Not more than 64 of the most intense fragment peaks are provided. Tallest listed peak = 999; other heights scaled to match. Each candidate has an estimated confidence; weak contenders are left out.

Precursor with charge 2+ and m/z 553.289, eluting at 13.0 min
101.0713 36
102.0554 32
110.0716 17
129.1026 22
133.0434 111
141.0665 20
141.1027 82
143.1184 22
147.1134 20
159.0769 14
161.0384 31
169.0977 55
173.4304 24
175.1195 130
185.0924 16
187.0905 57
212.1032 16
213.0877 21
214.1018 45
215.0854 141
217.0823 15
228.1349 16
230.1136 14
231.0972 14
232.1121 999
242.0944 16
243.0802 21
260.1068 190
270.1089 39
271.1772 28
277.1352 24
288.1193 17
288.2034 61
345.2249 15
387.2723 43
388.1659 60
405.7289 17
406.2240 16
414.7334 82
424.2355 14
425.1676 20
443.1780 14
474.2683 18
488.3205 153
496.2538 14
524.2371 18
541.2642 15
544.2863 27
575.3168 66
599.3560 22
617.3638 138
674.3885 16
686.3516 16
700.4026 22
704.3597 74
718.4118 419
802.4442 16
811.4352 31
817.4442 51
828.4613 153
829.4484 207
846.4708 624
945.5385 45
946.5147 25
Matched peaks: 101.0713 -> Q immonium | 102.0554 -> E immonium | 133.0434 -> a1 | 175.1195 -> y1 | 212.1032 -> internal-QT-H2O | 213.0877 -> internal-TE-H2O | 228.1349 -> internal-VQ | 230.1136 -> internal-QT | 231.0972 -> internal-TE | 232.1121 -> a2 | 242.0944 -> b2-H2O | 260.1068 -> b2 | 271.1772 -> y2-NH3 | 288.2034 -> y2 | 387.2723 -> y3 | 388.1659 -> b3 | 414.7334 -> y7-H2O^2+ | 488.3205 -> y4 | 544.2863 -> p-H2O^2+ | 599.3560 -> y5-H2O | 617.3638 -> y5 | 700.4026 -> y6-H2O | 718.4118 -> y6 | 828.4613 -> y7-H2O | 829.4484 -> y7-NH3 | 846.4708 -> y7 | 945.5385 -> y8
Candidate peptides:
1. C[Carbamidomethyl]VQTETVLR | 0.99
Mods: carbamidomethylation on C1 | Intensity explained: 76% | Cleavages seen: 8 of 8 | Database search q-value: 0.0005 | Neutral mass: 1104.563 Da | Residues the ladder does not order: none

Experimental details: Source species: Arabidopsis thaliana. RNA polymerase V was affinity purified from an Arabidopsis thaliana T87 cell line stably expressing FLAG-tagged NRPE1 and analysed by LC-MS/MS to confirm its subunit composition, supporting a cryo-EM structure of the Pol V elongation complex bound to KTF1. A single run was acquired. Sample details: strain: T87 cell line; material: cultured cells; genotype: stably expressing 3xFLAG-10xHis-NRPE1 and GFP; extract: anti-FLAG affinity purified Pol V complex; medium: JPL3 medium. Digested with trypsin. Measured on Q Exactive (HCD).